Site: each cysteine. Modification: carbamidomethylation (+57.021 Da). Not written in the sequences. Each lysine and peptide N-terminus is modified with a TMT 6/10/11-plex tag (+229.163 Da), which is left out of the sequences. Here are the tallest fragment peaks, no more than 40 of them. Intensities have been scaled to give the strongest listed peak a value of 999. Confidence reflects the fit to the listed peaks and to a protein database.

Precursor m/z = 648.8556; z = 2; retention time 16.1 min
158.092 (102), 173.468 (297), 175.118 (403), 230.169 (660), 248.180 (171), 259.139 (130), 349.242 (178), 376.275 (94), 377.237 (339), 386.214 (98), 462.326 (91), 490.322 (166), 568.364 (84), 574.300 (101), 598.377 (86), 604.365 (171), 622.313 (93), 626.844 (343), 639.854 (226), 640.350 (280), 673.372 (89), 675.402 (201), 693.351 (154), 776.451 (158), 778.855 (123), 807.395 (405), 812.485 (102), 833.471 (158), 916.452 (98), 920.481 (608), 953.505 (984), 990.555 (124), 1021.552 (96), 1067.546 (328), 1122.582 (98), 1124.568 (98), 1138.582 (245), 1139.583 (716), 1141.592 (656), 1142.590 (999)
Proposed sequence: FINATGSTTR (99%)
Formula: C53[13C]4H94N15[15N]O18; Bonds covered: 8 of 9; Organism: Chaetomium thermophilum; Measured neutral mass: 1295.697 Da
Fragment ions:
230.169: tag ion
920.481: y9+
807.395: y8+
175.118: y1+
377.237: b1+
640.350: precursor-NH3++
639.854: precursor-H2O++
675.402: b4+
349.242: a1+
604.365: b3+
490.322: b2+
776.451: b5+
833.471: b6+
693.351: y7+
259.139: y2-NH3+
158.092: y1-NH3+
1021.552: b8+
622.313: y6+
462.326: a2+

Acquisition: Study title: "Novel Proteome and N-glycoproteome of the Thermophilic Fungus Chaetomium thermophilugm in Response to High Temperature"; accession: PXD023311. Organism: Thermochaetoides thermophila. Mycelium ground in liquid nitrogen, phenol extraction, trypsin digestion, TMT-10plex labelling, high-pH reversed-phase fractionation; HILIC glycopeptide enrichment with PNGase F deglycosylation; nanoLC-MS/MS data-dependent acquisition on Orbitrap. Experimental condition: strain: CGMCC 3.17990; material: mycelium; medium: CCM medium; time: 3 days growth; temperature: 30, 50 and 55 °C mixed in one TMT set; fraction: 11. Protein cleavage by trypsin. The instrument in this experiment was Q Exactive Plus; ions were fragmented by HCD.